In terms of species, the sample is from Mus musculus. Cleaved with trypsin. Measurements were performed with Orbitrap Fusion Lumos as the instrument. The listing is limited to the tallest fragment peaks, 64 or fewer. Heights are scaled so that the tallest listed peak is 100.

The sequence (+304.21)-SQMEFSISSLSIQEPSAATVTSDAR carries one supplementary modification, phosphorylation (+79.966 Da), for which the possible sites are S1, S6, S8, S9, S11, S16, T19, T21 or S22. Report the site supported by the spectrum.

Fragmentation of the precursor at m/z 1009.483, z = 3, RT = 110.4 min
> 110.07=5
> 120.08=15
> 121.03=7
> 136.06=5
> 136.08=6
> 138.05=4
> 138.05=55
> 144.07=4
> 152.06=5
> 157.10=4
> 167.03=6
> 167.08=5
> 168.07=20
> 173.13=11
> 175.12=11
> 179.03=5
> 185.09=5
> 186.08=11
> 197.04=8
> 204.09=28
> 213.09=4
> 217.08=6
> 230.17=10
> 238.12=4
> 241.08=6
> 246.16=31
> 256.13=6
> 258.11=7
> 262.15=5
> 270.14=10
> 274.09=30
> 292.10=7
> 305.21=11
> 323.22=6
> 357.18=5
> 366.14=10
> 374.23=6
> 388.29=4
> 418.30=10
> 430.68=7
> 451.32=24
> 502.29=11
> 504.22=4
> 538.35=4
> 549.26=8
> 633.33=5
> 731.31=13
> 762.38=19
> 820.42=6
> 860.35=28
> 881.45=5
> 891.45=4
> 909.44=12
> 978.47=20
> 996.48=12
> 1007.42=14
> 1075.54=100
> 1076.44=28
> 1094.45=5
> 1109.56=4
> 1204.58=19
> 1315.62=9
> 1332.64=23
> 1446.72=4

The ions b3 at 731.31, b4 at 860.35 and b5 at 1007.42 fit S1 and not S6. The ion evidence from b3 at 731.31, b4 at 860.35 and b5 at 1007.42 matches a modified S1 and not a modification on S8. The signal assigned to b3 at 731.31, b4 at 860.35 and b5 at 1007.42 is compatible with S1 and not with S9. Result: site S1, (+304.21)-S(+79.97)QMEFSISSLSIQEPSAATVTSDAR.

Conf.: very strong, 99%
Peaks accounted for: 175.12: y1, 246.16: y2, 549.26: y5, 820.42: y8, 891.45: y9, 1075.54: y11, 1204.58: y12, 1332.64: y13, 731.31: b3, 860.35: b4, 1007.42: b5, 1094.45: b6, 1315.62: y13-NH3, 502.29: b2-H3PO4, 633.33: b3-H3PO4, 762.38: b4-H3PO4, 909.44: b5-H3PO4, 996.48: b6-H3PO4, 1076.44: b6-H2O, 1109.56: b7-H3PO4, 157.10: internal-PS-CO, 167.08: internal-PS-H2O, 185.09: internal-PS, 238.12: internal-PSA-H2O, 256.13: internal-PSA, 258.11: internal-QE, 120.08: imm. F, 305.21: intact tag